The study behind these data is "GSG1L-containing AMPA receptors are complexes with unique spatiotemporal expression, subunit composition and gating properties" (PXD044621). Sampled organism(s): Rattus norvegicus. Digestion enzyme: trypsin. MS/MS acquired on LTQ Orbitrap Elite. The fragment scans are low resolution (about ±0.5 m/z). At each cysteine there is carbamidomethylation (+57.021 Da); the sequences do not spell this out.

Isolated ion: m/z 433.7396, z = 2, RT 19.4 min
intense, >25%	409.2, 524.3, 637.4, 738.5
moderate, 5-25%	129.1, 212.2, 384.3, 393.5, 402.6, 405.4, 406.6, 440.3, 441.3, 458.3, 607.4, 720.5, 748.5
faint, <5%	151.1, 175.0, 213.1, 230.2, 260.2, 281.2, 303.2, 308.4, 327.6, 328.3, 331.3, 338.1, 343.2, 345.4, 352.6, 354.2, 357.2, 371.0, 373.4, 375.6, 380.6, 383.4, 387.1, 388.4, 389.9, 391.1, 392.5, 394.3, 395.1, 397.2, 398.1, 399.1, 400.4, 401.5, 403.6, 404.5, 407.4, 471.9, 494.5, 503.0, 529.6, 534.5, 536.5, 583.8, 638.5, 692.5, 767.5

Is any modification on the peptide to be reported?
None.

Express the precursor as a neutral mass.
The expression (m/z − 1.00728) × 2 evaluates to 865.465 Da.

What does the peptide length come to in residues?
It has 7 residues.

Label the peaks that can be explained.
mz,ion
409.2,y3
524.3,y4
637.4,y5
738.5,y6
230.2,b2
458.3,b4
692.5,b6
720.5,y6-H2O
212.2,b2-H2O
440.3,b4-H2O
638.5,y5 isotope

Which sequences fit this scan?
KTLDAYR, probability 0.99

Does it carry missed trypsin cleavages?
Total missed: 1 (after K1).